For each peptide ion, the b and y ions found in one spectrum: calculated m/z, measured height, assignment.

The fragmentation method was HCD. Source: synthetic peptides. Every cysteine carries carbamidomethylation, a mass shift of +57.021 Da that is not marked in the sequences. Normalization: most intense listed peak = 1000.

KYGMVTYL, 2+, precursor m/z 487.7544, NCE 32
    132.102 1000 y1
    292.166 60 b2
    295.165 360 y2
    349.187 50 b3
    480.228 130 b4
    579.296 180 b5
    680.344 360 b6
    843.407 150 b7

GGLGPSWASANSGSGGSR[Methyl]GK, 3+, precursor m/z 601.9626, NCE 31
    115.050 10 b2
    228.134 150 b3
    285.156 170 b4
    288.167 20 y6^2
    331.683 60 y7^2
    360.193 40 y8^2
    403.709 80 y9^2
    460.731 100 y10^2
    469.241 50 b6
    496.249 120 y11^2
    518.305 20 y5
    539.765 410 y12^2
    575.284 620 y13^2
    662.358 130 y7
    668.324 430 y14^2
    711.840 470 y15^2
    719.379 220 y8
    760.366 1000 y16^2
    788.877 830 y17^2
    806.411 180 y9
    845.419 20 y18^2
    884.426 10 b10
    920.454 120 y10
    991.492 70 y11
    1078.524 170 y12
    1149.561 110 y13
    1422.672 20 y15

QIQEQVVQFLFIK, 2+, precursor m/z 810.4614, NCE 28
    147.113 500 y1
    242.150 667 b2
    260.197 500 y2
    370.208 333 b3
    407.265 667 y3
    499.251 333 b4
    520.349 333 y4
    667.418 333 y5
    795.476 667 y6
    894.545 1000 y7
    993.613 667 y8
    1121.672 500 y9
    1213.658 167 b10
    1250.714 667 y10
    1378.773 667 y11

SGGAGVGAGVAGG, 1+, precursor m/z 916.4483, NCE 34
    133.061 41 y2
    145.061 93 b2
    202.082 175 b3
    204.098 371 y3
    273.119 340 b4
    303.166 103 y4
    330.141 1000 b5
    360.188 103 y5
    429.209 567 b6
    431.225 103 y6
    486.231 299 b7
    488.246 268 y7
    557.268 361 b8
    587.315 113 y8
    614.289 526 b9
    713.358 227 b10
    784.395 113 b11

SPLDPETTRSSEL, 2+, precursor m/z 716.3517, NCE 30
    185.092 320 b2
    298.176 210 b3
    413.203 830 b4
    510.256 110 b5
    586.283 20 b11^2
    639.298 10 b6
    672.836 130 y12^2
    692.357 20 y6
    793.405 90 y7
    922.448 40 y8
    1019.500 1000 y9
    1134.527 290 y10
    1247.611 130 y11

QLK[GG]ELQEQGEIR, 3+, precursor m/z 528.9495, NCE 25
    175.119 110 y1
    242.150 110 b2
    288.203 250 y2
    301.666 80 y5^2
    363.711 50 b5^2
    366.188 50 y6^2
    417.246 70 y3
    427.740 50 b6^2
    430.217 80 y7^2
    474.267 1000 y4
    486.759 40 y8^2
    492.261 70 b7^2
    556.291 30 b8^2
    602.326 690 y5
    613.330 70 b4
    649.323 20 b10^2
    672.349 310 y10^2
    726.414 100 b5
    728.891 50 y11^2
    731.368 850 y6
    854.473 30 b6
    859.427 110 y7
    972.511 20 y8
    983.516 20 b7